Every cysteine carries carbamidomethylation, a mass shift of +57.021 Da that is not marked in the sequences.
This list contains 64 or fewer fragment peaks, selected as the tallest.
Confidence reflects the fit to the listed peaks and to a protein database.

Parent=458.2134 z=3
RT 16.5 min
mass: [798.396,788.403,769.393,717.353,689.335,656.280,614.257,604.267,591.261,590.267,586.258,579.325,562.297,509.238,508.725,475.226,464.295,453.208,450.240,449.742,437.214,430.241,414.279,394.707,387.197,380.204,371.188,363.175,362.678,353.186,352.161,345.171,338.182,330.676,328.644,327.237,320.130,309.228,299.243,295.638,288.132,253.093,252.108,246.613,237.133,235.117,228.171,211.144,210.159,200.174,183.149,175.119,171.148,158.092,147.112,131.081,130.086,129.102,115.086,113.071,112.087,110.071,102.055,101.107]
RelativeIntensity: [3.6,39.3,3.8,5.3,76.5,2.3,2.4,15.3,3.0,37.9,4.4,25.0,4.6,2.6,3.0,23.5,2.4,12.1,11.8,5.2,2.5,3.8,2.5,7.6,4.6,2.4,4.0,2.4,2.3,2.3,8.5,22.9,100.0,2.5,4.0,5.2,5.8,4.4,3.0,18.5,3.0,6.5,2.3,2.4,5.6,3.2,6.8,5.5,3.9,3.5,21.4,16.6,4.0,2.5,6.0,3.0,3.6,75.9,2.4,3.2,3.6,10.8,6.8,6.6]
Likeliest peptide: KNHEM(ox)LEGNER (0.99)
Matched intensity: 17%
Bonds covered: 5 of 10
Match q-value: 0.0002
Protein match: Glutamate receptor 2 (Gria2, P23819)
Protein positions: 431-441
Order not fixed by the main ion series: K1-H3, E4-M5, G8-E10
Matched peaks: y1+ = 175.119 | y4+ = 475.226 | y5+ = 604.267 | y6+ = 717.353 | b3+ = 380.204 | b5+ = 656.280 | b5++ = 328.644 | y1-NH3+ = 158.092 | y5-H2O+ = 586.258 | y10-NH3++ = 614.257 | b2-H2O++ = 113.071 | b3-NH3+ = 363.175 | b4-NH3++ = 246.613 | b5-NH3++ = 320.130 | a1+ = 101.107 | imm. E = 102.055 | imm. H = 110.071 | imm. R-NH3 = 112.087
Further peaks fit a co-eluting peptide: KVVHDYR [z=2] - b2+ = 228.171 | b3+ = 327.237 | y2+ = 338.182 | y3+ = 453.208 | b4+ = 464.295 | b5+ = 579.325 | y4+ = 590.267 | y5+ = 689.335 | y6+ = 788.403

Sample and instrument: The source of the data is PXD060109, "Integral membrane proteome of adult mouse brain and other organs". This sample is of Mus musculus origin. Conditions of this sample: genotype: wild type; material: forebrain; extract: integral membrane fraction (carbonate-extracted); time: adult. The protease here was trypsin.